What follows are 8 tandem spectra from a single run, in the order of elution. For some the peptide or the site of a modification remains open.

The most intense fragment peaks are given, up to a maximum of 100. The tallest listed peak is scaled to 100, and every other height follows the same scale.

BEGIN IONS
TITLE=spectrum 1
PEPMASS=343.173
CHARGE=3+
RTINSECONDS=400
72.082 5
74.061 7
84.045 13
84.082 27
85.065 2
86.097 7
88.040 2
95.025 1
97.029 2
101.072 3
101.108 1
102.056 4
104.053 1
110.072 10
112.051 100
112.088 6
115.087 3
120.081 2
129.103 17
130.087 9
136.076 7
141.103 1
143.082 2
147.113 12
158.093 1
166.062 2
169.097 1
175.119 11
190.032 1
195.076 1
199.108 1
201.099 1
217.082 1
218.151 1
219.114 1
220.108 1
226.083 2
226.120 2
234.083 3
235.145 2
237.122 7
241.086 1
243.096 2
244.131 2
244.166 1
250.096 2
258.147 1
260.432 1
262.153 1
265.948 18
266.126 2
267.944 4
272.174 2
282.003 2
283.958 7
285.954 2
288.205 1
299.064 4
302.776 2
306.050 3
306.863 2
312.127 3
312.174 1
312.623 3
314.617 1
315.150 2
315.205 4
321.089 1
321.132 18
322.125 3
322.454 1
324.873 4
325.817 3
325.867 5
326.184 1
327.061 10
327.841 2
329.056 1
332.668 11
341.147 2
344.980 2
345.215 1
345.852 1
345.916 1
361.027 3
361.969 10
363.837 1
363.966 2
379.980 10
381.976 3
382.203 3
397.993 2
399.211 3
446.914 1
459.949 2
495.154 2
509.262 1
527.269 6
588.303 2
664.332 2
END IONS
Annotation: y1 +R at 175.119 | y2 +S at 262.153 | y3 +H at 399.211 | y4 +Q at 527.269 | y5 +H at 664.332 | y5 2+ at 332.668 | y6 2+ +V at 382.203 | y1-NH3 at 158.093 | y4-H2O at 509.262 | a1 at 74.061 | a2 at 237.122 | imm(V) at 72.082 | imm(Q-NH3) at 84.045 | imm(Q) at 101.072 | imm(H) at 110.072 | imm(R-NH3) at 112.088 | imm(Y) at 136.076
Putative peptide: TYVHQHSR (prob. 95%)
Share of listed intensity explained: 20%

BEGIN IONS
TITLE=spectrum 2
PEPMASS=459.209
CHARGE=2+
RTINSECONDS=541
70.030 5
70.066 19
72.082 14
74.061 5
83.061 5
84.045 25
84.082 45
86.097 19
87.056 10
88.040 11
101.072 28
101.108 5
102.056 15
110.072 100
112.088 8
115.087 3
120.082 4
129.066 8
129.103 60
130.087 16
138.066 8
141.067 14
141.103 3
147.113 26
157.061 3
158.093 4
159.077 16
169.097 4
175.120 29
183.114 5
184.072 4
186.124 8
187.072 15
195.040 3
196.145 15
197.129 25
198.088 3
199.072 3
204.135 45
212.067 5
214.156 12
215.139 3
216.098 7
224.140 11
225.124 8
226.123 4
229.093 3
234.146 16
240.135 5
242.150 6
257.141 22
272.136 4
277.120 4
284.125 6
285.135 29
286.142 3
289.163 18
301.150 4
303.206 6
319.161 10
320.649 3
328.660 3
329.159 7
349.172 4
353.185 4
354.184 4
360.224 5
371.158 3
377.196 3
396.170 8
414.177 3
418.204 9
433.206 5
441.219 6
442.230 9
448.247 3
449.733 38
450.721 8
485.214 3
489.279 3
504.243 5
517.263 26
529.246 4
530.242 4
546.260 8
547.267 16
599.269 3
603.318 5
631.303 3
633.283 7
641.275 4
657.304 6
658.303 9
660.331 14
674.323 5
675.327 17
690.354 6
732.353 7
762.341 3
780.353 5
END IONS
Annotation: y1 +K at 147.113 | y2 +G at 204.135 | y3 +N[Deamidated] at 319.161 | y4 +N at 433.206 | y5 +A at 504.243 | y6 +E at 633.283 | y7 +F at 780.353 | b2 +HF at 285.135 | b3 +E at 414.177 | b4 +A at 485.214 | y1-H2O at 129.103 | y1-NH3 at 130.087 | y2-H2O at 186.124 | y3-H2O at 301.150 | y7-H2O at 762.341 | b3-H2O at 396.170 | a2 at 257.141 | imm(E-H2O) at 84.045 | imm(K-NH3) at 84.082 | imm(N) at 87.056 | imm(K) at 101.108 | imm(E) at 102.056 | imm(H) at 110.072 | imm(F) at 120.082
Putative peptide: HFEANN[Deamidated]GK (prob. 99%)
Share of listed intensity explained: 42%

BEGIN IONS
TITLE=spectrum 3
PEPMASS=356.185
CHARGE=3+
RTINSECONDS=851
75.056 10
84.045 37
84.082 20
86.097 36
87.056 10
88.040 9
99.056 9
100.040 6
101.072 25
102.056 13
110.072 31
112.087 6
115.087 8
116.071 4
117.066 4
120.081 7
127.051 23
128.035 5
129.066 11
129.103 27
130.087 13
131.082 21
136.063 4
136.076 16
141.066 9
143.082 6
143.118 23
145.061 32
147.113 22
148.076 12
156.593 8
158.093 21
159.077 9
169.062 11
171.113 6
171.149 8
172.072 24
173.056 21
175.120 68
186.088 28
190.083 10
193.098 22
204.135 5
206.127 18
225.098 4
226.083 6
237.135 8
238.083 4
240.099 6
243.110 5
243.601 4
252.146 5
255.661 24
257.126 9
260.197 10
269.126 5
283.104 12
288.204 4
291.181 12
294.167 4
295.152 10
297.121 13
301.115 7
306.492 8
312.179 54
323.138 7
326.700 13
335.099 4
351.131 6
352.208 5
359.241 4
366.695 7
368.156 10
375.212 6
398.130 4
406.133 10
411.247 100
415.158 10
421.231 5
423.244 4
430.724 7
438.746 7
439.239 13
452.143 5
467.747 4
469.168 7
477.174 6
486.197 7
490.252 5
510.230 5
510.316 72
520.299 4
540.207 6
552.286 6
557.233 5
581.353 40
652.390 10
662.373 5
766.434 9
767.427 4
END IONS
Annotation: y1 +R at 175.120 | y2 +H at 312.179 | y2 2+ at 156.593 | y3 +V at 411.247 | y3 2+ at 206.127 | y4 +V at 510.316 | y4 2+ at 255.661 | y5 +A at 581.353 | y5 2+ at 291.181 | y6 +A at 652.390 | y6 2+ at 326.700 | y7 +N at 766.434 | b2 +N[Deamidated]G at 173.056 | b3 +Q at 301.115 | b4 +N at 415.158 | b5 +A at 486.197 | b6 +A at 557.233 | y1-NH3 at 158.093 | y2-H2O at 294.167 | y2-NH3 at 295.152 | y8-NH3 2+ at 439.239 | y9-NH3 2+ at 467.747 | b3-H2O at 283.104 | b4-NH3 at 398.130 | b5-NH3 at 469.168 | b6-NH3 at 540.207 | a1 at 88.040 | a2 at 145.061 | internal-AA-CO at 115.087 | internal-AA at 143.082 | internal-AV-CO at 143.118 | internal-AV at 171.113 | internal-GQ at 186.088 | internal-VH at 237.135 | internal-QN at 243.110 | internal-NAA at 257.126 | imm(Q-NH3) at 84.045 | imm(N) at 87.056 | imm(Q) at 101.072 | imm(H) at 110.072 | imm(R-NH3) at 112.087
Putative peptide: N[Deamidated]GQNAAVVHR (prob. 90%); else NGQ[Deamidated]NAAVVHR (prob. 5%)
The doubt is over which residue is modified.
Share of listed intensity explained: 59%

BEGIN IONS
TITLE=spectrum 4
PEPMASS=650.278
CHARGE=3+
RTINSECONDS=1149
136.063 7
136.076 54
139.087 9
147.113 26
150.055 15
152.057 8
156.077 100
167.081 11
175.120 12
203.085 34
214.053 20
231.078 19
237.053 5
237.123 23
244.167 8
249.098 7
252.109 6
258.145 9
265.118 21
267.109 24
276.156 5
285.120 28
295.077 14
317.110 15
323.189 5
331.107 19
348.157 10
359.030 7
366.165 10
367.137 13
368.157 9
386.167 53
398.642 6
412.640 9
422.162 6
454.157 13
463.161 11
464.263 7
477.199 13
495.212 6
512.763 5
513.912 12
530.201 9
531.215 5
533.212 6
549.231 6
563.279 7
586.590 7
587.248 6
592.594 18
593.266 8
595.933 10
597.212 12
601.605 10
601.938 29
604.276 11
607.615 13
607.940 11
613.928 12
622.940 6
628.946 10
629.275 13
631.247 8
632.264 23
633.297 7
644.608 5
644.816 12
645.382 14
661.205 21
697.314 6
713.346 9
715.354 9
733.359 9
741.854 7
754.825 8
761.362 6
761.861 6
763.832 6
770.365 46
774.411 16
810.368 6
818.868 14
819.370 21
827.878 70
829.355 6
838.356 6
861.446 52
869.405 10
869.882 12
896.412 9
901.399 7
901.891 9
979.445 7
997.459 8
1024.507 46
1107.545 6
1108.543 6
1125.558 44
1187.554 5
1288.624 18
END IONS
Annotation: none made
Putative peptide: unidentified

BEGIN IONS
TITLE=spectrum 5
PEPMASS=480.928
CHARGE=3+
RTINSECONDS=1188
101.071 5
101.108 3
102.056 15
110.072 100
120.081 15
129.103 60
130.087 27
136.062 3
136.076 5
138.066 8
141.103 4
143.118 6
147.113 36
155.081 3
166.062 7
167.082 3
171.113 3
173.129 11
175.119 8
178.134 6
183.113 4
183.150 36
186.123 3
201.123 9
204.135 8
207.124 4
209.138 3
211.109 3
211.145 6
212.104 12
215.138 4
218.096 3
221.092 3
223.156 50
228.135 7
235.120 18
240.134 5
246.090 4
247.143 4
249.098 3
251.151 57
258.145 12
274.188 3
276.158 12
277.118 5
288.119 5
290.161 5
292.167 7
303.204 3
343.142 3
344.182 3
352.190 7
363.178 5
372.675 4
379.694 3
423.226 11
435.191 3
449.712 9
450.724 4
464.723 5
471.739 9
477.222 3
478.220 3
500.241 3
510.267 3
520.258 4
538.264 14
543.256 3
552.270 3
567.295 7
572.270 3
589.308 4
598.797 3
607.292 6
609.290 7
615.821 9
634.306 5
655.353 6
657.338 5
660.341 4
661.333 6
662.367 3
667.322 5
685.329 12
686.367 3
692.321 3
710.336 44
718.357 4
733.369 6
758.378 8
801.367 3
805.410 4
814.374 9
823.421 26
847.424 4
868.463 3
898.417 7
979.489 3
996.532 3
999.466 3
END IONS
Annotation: y1 +K at 147.113 | y2 +G at 204.135 | y3 +V at 303.204 | y6 +TNH at 655.353 | y8 +NV at 868.463 | y9 +Q at 996.532 | y10 2+ +H at 567.295 | y11 2+ +P at 615.821 | b2 +PL at 211.145 | b6 2+ at 344.182 | y1-H2O at 129.103 | y1-NH3 at 130.087 | y2-H2O at 186.123 | y9-NH3 at 979.489 | a2 at 183.150 | internal-PHQ at 363.178 | internal-PHQN at 477.222 | imm(Q) at 101.071 | imm(K) at 101.108 | imm(H) at 110.072
Putative peptide: PLPHQNVTNHVGK (prob. 99%)
Share of listed intensity explained: 35%

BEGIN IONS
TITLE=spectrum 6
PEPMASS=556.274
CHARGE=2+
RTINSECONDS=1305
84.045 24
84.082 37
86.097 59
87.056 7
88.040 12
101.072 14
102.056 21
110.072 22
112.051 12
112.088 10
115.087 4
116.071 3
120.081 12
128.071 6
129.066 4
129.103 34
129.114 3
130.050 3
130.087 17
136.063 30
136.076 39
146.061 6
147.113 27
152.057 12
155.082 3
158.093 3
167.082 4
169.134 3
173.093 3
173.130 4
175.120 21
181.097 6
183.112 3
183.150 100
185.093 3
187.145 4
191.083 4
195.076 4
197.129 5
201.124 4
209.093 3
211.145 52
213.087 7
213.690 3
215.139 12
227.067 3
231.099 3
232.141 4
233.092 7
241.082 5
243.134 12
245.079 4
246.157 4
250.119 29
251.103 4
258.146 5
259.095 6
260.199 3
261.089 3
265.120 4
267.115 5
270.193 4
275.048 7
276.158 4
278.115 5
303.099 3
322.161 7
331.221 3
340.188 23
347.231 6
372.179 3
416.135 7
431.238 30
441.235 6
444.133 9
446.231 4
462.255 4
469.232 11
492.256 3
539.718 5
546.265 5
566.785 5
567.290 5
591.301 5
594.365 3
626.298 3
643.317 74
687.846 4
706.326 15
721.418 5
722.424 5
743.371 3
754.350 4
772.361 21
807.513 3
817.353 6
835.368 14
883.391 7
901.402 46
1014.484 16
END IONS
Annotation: y1 +R at 175.120 | y2 +G at 232.141 | y4 +AQ at 431.238 | y5 +D at 546.265 | y6 +P at 643.317 | y6 2+ at 322.161 | y7 +E at 772.361 | y8 +E at 901.402 | y9 +L at 1014.484 | b2 +PL at 211.145 | b3 +E at 340.188 | b4 +E at 469.232 | y1-NH3 at 158.093 | y5-NH3 2+ at 265.120 | y7-H2O at 754.350 | y8-H2O at 883.391 | a2 at 183.150 | a4 at 441.235 | internal-PD-CO at 185.093 | internal-PD at 213.087 | internal-LE-CO at 215.139 | internal-EE-CO at 231.099 | internal-EE-H2O at 241.082 | internal-LE at 243.134 | internal-EE at 259.095 | internal-LEE at 372.179 | imm(E-H2O) at 84.045 | imm(L/I) at 86.097 | imm(D) at 88.040 | imm(Q) at 101.072 | imm(E) at 102.056 | imm(R-NH3) at 112.088 | imm(R) at 129.114
Putative peptide: PLEEPDAQGR (prob. 99%)
Share of listed intensity explained: 54%

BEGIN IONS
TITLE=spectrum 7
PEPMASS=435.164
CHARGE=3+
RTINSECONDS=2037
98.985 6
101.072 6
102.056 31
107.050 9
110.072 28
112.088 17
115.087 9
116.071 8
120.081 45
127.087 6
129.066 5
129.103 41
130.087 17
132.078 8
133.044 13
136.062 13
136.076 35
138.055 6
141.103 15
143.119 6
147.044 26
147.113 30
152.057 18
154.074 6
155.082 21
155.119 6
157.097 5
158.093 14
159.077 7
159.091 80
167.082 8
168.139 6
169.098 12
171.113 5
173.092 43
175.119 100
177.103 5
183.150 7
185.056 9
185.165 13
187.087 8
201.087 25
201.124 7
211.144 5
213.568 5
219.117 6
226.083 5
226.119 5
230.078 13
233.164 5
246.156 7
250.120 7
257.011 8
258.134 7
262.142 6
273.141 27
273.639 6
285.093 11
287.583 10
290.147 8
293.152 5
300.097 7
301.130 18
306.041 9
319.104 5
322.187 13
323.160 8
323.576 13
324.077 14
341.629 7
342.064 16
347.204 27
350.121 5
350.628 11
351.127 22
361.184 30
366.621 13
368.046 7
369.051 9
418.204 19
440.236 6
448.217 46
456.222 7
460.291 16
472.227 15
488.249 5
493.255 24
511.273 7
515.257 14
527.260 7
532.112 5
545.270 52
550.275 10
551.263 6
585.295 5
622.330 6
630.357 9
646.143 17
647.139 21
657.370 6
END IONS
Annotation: y1 +R at 175.119 | y2 +D at 290.147 | y3 +A at 361.184 | y4 +S at 448.217 | y5 +P at 545.270 | y5 2+ at 273.141 | b3 +AE[Cation:Fe]N at 368.046 | y1-NH3 at 158.093 | y5-H2O at 527.260 | imm(R-NH3) at 112.088 | imm(Y) at 136.076
Putative peptide: AENYDIPSADR and an iron(III) ion in place of three protons (+52.911 Da), position not fixed by the fragments (prob. 90%)

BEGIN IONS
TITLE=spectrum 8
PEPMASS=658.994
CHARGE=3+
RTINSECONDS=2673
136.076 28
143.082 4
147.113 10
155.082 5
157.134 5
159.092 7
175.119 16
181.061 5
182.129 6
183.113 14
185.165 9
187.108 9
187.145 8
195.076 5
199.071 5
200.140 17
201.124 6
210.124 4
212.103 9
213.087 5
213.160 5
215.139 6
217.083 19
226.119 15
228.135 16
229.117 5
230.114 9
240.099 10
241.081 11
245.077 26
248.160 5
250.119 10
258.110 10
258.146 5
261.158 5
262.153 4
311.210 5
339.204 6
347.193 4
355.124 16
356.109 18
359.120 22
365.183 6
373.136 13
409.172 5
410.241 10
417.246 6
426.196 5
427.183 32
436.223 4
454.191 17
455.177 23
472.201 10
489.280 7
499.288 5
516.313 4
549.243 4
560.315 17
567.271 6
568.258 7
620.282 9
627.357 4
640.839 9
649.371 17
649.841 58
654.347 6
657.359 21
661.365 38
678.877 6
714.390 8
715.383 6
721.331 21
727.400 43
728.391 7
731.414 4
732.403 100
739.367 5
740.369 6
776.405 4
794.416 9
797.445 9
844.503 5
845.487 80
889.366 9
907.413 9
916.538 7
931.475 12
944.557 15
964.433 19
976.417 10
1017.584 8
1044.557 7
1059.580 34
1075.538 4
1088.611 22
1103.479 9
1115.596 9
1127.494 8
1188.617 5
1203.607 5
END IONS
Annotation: y1 +K at 147.113 | y3 +AE at 347.193 | y6 +PNV at 657.359 | y7 +H at 794.416 | y8 +H at 931.475 | y9 +I at 1044.557 | y10 +A at 1115.596 | y13 2+ +GAI at 678.877 | y14 2+ +P at 727.400 | b2 +DQ[Deamidated] at 245.077 | b3 +N at 359.120 | y2-H2O at 258.146 | y7-H2O at 776.405 | a2 at 217.083 | imm(Y) at 136.076
Putative peptide: DQ[Deamidated]NYPGAIAIHHPNVAEK (prob. 95%)
Share of listed intensity explained: 18%

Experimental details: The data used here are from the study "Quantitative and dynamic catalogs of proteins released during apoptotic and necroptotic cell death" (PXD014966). Source species: Homo sapiens. Urea denaturation and sonication, DTT reduction, iodoacetamide alkylation, LysC/trypsin overnight digestion, C18 StageTip cleanup; label-free LC-MS/MS on Orbitrap instruments. Experimental condition: treatment: vehicle (DMSO); time: 7 h; method: label-free. Cleavage enzyme: trypsin. Peptides were fragmented with HCD.